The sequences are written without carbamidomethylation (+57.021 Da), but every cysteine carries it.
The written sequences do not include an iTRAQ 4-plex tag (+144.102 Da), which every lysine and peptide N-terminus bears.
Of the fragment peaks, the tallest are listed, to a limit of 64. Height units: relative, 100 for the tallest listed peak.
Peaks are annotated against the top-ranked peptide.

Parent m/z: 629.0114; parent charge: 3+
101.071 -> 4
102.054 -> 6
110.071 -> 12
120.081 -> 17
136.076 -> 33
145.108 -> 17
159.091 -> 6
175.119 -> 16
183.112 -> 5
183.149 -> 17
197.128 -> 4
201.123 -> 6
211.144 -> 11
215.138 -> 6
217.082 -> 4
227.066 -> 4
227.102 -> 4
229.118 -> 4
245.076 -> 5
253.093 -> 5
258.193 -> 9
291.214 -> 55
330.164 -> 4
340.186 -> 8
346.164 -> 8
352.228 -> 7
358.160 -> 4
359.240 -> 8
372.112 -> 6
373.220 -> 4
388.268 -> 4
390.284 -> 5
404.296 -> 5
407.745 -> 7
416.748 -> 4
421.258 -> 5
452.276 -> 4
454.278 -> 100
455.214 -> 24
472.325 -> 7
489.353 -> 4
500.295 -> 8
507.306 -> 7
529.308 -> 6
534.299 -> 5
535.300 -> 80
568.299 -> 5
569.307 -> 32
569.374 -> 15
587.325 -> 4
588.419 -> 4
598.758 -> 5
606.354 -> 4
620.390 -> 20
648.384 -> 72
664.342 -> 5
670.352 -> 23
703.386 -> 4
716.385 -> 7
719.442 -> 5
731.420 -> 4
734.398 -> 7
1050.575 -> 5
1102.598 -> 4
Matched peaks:
y2	454.278
b3	535.300
b4	648.384
y1	291.214
Imm-Y	136.076
y3	569.307
internal PLED	455.214
y4	670.352
a4	620.390
whole tag	145.108
internal IP-CO	183.149
internal IP	211.144
b1	258.193
internal PLE	340.186
a3	507.306
internal DL-CO	201.123
internal LT	215.138
Imm-E	102.054
b2	421.258
internal ED	245.076
internal PLEDL	568.299
internal TN(+0.98)	217.082
internal DL	229.118
internal LT-H2O	197.128
internal DLT	330.164
internal ED-H2O	227.066
b8	1102.598
internal LED	358.160
Top hit: IYNIPLEDLTN(+0.98)YK
How sure: 0.99
Mods: deamidation on N11
Elemental formula: C82[13C]6H137N17[15N]2O26
Calculated monoisotopic mass: 1884.0124 Da
Error: -0.0 ppm
Bonds covered: 9 of 12
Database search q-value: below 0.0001
Residues whose order the peaks leave open: P5-D8

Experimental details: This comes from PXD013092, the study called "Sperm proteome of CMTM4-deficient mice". Sample from Mus musculus. Sample conditions: material: sperm; itraq mix: Cmtm4 knockout and wild type. Peptides were produced with trypsin as the protease. Source instrument: Q Exactive.